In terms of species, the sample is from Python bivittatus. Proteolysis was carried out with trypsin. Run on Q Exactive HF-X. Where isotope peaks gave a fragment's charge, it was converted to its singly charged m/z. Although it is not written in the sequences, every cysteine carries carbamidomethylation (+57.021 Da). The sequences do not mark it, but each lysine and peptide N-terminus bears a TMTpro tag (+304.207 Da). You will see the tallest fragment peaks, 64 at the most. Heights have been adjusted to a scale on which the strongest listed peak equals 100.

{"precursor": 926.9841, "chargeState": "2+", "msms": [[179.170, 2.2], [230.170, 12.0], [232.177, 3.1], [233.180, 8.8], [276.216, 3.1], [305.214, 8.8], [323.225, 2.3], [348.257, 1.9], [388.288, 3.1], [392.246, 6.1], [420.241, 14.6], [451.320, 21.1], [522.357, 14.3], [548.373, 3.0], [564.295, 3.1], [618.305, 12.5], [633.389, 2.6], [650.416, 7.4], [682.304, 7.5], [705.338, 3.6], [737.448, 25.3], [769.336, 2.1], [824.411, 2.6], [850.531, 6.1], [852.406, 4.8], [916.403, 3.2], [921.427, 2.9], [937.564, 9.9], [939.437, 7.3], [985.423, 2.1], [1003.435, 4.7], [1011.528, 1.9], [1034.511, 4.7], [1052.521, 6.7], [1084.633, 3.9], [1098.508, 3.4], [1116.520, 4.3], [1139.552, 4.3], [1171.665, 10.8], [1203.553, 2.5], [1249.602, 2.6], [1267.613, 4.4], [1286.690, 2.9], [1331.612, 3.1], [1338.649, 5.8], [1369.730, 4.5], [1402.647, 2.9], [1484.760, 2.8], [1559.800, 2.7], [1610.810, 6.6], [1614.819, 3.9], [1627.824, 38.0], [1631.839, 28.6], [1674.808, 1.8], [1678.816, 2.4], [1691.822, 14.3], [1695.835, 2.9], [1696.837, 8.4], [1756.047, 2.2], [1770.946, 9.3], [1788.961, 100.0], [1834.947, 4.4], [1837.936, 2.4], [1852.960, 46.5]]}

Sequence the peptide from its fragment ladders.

Neutral precursor mass: 1851.954 Da, from m/z 926.9841 at charge 2+.

y fragments, read from the C-terminus, starting with one water and one proton (19.018):
y1 451.320: +432.302 = K(+304.21)
y2 522.357: +71.037 = A
y3 650.416: +128.059 = Q
y4 737.448: +87.032 = S
y5 850.531: +113.083 = L/I
y6 937.564: +87.033 = S
y7 1084.633: +147.069 = F
y8 1171.665: +87.032 = S
y9 1286.690: +115.025 = D
The whole peptide (MH+) lies 566.27 above the last y ion, matching maybe D + M(+15.99), or M + M, after taking off the terminal +304.21; order not shown

From the N-terminus, the b series, with one proton (1.007) as its origin:
b1 420.241: +419.234 = D with the terminal +304.21
b3 682.304: +262.063 = maybe D + M(+15.99), or M + M; order not shown
b4 769.336: +87.032 = S
b5 916.403: +147.067 = F
b6 1003.435: +87.032 = S
b7 1116.520: +113.085 = L/I
b8 1203.553: +87.033 = S
b9 1331.612: +128.059 = Q
b10 1402.647: +71.035 = A
MH+ minus water minus the last b ion: 432.30 = K(+304.21)

Across the two ladders, b 420.241 to the complement of y 1286.690: 147.04 = M(+15.99)

It matches DM(ox)DSFSISQAK, which is 1851.953 Da by calculation. The mass differences alone cannot distinguish L from I.

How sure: 99%
Annotation:
1852.96 precursor+
737.45 y(4)+
451.32 y(1)+
420.24 b(1)+
522.36 y(2)+
618.31 b(3)-CH4SO+
1171.67 y(8)+
937.56 y(6)+
305.21 intact tag
682.30 b(3)+
650.42 y(3)+
939.44 b(6)-CH4SO+
1052.52 b(7)-CH4SO+
850.53 y(5)+
392.25 a(1)+
1338.65 b(10)-CH4SO+
852.41 b(5)-CH4SO+
1003.44 b(6)+
1369.73 y(10)-CH4SO+
1267.61 b(9)-CH4SO+
1116.52 b(7)+
1139.55 b(8)-CH4SO+
1084.63 y(7)+
705.34 b(4)-CH4SO+
1098.51 b(7)-H2O+
916.40 b(5)+
1331.61 b(9)+
1402.65 b(10)+
1286.69 y(9)+
633.39 y(3)-NH3+
1203.55 b(8)+
769.34 b(4)+
985.42 b(6)-H2O+